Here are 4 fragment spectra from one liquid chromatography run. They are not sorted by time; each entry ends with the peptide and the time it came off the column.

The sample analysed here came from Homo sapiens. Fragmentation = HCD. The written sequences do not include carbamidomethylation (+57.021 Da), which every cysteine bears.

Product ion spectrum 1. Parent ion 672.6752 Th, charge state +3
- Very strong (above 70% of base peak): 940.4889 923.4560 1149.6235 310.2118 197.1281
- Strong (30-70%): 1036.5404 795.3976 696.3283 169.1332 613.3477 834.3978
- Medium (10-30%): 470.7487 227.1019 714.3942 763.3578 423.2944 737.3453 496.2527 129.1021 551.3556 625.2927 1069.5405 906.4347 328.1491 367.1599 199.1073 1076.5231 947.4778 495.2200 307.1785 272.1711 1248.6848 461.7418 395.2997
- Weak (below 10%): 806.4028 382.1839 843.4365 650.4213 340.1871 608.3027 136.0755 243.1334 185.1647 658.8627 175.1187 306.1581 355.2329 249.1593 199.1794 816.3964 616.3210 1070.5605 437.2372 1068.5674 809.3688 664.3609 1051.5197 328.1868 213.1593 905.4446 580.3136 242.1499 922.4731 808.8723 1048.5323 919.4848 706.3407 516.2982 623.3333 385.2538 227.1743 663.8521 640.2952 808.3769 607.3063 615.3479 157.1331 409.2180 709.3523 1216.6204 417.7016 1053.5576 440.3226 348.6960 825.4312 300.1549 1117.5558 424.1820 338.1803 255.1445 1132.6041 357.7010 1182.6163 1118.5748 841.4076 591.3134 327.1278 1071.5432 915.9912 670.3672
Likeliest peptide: PELPPGDGALEPETPMLPR 99%
Fragment annotation: 940.4889 y8 | 923.4560 y8-NH3 | 613.3477 y5 | 834.3978 b9 | 470.7487 y8(2+) | 227.1019 b2 | 714.3942 y6 | 763.3578 b8 | 1069.5405 y9 | 328.1491 internal-PET | 367.1599 internal-PPGD | 199.1073 a2 | 1076.5231 b11 | 947.4778 b10 | 495.2200 internal-PPGDGA | 307.1785 y5(2+) | 272.1711 y2 | 461.7418 y8-H2O(2+) | 806.4028 a9 | 843.4365 y7 | 340.1871 b3 | 175.1187 y1 | 437.2372 b4 | 1051.5197 y9-H2O | 242.1499 internal-GAL | 922.4731 y8-H2O | 1048.5323 a11 | 919.4848 a10 | 706.3407 b7 | 516.2982 y4 | 385.2538 y3 | 348.6960 y6-H2O(2+) | 825.4312 y7-H2O | 424.1820 internal-PPGDG | 255.1445 y2-NH3 | 357.7010 y6(2+) | 1182.6163 y10 | 591.3134 b6 | 327.1278 internal-PGDG
RT (min): 51.9

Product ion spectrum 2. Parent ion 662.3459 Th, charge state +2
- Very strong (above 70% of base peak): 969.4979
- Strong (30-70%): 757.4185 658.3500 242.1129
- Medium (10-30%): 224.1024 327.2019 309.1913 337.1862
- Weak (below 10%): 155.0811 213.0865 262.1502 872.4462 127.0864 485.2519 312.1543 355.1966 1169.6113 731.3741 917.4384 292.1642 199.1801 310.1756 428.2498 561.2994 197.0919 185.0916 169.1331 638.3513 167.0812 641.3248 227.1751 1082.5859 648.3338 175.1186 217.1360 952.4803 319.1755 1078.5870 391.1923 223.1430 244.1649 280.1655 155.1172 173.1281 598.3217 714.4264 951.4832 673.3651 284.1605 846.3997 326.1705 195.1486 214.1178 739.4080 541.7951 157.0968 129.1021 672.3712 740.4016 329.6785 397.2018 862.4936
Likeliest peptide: GPSLPDVPGIESR 99%
Fragment annotation: 969.4979 y9 | 757.4185 y7 | 658.3500 y6 | 242.1129 b3 | 224.1024 b3-H2O | 327.2019 a4 | 337.1862 b4-H2O | 155.0811 b2 | 213.0865 internal-PD | 262.1502 y2 | 872.4462 y8 | 127.0864 a2 | 485.2519 y9(2+) | 312.1543 internal-PDV | 355.1966 b4 | 1169.6113 y11 | 561.2994 y5 | 185.0916 internal-PS | 167.0812 internal-PS-H2O | 641.3248 y6-NH3 | 1082.5859 y10 | 648.3338 b7-H2O | 175.1186 y1 | 391.1923 y3 | 951.4832 y9-H2O | 326.1705 internal-LPD | 214.1178 a3 | 739.4080 y7-H2O | 541.7951 y10(2+) | 157.0968 internal-PS-CO | 329.6785 y6(2+)
RT (min): 46.3

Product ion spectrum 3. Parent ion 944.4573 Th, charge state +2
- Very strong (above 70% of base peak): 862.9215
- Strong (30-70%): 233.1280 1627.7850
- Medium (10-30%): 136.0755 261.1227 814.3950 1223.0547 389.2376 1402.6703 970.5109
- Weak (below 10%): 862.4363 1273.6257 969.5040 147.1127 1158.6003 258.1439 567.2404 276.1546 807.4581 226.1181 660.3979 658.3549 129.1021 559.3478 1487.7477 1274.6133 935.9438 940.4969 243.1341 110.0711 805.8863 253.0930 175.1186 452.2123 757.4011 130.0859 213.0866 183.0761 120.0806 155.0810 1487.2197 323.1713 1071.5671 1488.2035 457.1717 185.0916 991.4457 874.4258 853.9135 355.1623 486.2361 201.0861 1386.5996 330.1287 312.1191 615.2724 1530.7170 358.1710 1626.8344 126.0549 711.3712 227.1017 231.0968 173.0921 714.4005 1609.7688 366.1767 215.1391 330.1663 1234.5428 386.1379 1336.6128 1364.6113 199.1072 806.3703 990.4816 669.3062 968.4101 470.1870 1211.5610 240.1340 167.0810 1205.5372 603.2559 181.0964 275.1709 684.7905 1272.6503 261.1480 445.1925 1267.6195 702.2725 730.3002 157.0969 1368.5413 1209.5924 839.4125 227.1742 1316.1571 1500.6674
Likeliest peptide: YPPQEDSTYFTGILQ(deam)K 99%
Fragment annotation: 862.9215 y15(2+) | 233.1280 a2 | 1627.7850 y14 | 136.0755 immonium Y | 261.1227 b2 | 814.3950 y14(2+) | 389.2376 y3 | 1402.6703 y12 | 970.5109 y8 | 1273.6257 y11 | 147.1127 y1 | 1158.6003 y10 | 258.1439 y2-H2O | 567.2404 internal-PPQED | 276.1546 y2 | 807.4581 y7 | 226.1181 internal-PQ | 660.3979 y6 | 129.1021 y1-H2O | 559.3478 y5 | 935.9438 precursor-NH3(2+) | 243.1341 internal-LQ(deam) | 805.8863 y14-NH3(2+) | 452.2123 internal-PPQE | 130.0859 y1-NH3 | 120.0806 immonium F | 323.1713 internal-PPQ | 1071.5671 y9 | 853.9135 y15-H2O(2+) | 355.1623 internal-PQE | 486.2361 b4 | 615.2724 b5 | 1530.7170 y13 | 358.1710 b3 | 1609.7688 y14-H2O | 215.1391 internal-LQ(deam)-CO | 470.1870 internal-PQED | 730.3002 b6 | 227.1742 internal-IL
RT (min): 53.8

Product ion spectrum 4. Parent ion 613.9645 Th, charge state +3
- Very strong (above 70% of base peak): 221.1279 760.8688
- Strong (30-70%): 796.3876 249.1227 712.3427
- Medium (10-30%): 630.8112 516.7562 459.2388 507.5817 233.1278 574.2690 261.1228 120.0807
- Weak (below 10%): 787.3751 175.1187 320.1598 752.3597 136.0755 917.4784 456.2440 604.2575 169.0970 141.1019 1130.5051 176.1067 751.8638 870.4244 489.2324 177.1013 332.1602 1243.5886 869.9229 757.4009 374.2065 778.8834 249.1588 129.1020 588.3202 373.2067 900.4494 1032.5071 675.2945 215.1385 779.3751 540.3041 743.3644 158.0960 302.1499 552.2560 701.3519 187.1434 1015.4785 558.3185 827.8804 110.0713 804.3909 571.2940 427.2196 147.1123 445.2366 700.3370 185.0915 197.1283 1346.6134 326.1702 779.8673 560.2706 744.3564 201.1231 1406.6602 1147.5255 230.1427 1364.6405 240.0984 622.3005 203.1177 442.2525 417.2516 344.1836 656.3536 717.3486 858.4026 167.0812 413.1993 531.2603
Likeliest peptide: TFAPYIDDLSEEQRR 99%
Fragment annotation: 221.1279 a2 | 760.8688 y12(2+) | 796.3876 y13(2+) | 249.1227 b2 | 712.3427 y11(2+) | 630.8112 y10(2+) | 516.7562 y8(2+) | 459.2388 y7(2+) | 507.5817 y12(3+) | 233.1278 internal-PY-CO | 574.2690 y9(2+) | 261.1228 internal-PY | 120.0807 immonium F | 787.3751 y6-NH3 | 175.1187 y1 | 320.1598 b3 | 752.3597 y12-NH3(2+) | 136.0755 immonium Y | 917.4784 y7 | 604.2575 internal-PYIDD | 169.0970 internal-AP | 141.1019 internal-AP-CO | 1130.5051 y9-NH3 | 751.8638 y12-H2O(2+) | 870.4244 y14(2+) M+1 | 489.2324 internal-PYID | 332.1602 internal-APY | 1243.5886 y10-NH3 | 869.9229 y14(2+) | 374.2065 internal-PYI | 588.3202 y4 | 900.4494 y7-NH3 | 1032.5071 y8 | 302.1499 b3-H2O | 1015.4785 y8-NH3 | 804.3909 y6 | 571.2940 y4-NH3 | 700.3370 y5-NH3 | 201.1231 internal-LS | 1406.6602 y11-NH3 | 1147.5255 y9 | 230.1427 y3(2+) | 622.3005 y10-NH3(2+) | 442.2525 y3-NH3 | 717.3486 internal-PYIDDL | 531.2603 y13(3+)
RT (min): 46.9